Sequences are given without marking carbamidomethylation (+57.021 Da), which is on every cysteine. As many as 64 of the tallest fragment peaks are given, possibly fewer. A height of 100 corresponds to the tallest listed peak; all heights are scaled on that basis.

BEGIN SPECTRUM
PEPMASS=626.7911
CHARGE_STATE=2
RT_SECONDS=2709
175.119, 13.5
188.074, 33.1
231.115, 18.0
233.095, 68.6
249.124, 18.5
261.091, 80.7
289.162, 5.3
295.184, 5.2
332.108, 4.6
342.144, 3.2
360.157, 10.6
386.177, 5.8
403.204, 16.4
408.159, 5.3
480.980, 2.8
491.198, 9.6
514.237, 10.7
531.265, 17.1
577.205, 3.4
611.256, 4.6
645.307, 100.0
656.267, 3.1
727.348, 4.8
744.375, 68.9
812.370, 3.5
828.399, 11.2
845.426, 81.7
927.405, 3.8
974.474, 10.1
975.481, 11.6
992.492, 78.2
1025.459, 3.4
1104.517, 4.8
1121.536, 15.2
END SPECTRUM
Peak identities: y1 at 175.119, y2 at 289.162, y3 at 403.204, y4 at 531.265, y5 at 645.307, y6 at 744.375, y7 at 845.426, y8 at 992.492, y9 at 1121.536, b2 at 261.091, b3 at 408.159, y3-17 at 386.177, y4-17 at 514.237, y6-17 at 727.348, y7-17 at 828.399, y8-18 at 974.474, y9-17 at 1104.517, b4-18 at 491.198, a2 at 233.095, int FT-18 at 231.115, int FT at 249.124, y8-18 13C at 975.481
Assignment: MEFTVNQNNR, 99%
PTMs: none; Formula: C51H81N17O18S; Theoretical neutral mass: 1251.5666 Da; Matched intensity: 89%; Residues whose order the peaks leave open: none

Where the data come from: Organism(s): Salmo salar. Conditions of this sample: material: blood plasma. The sample was digested using trypsin. Spectra from Q Exactive.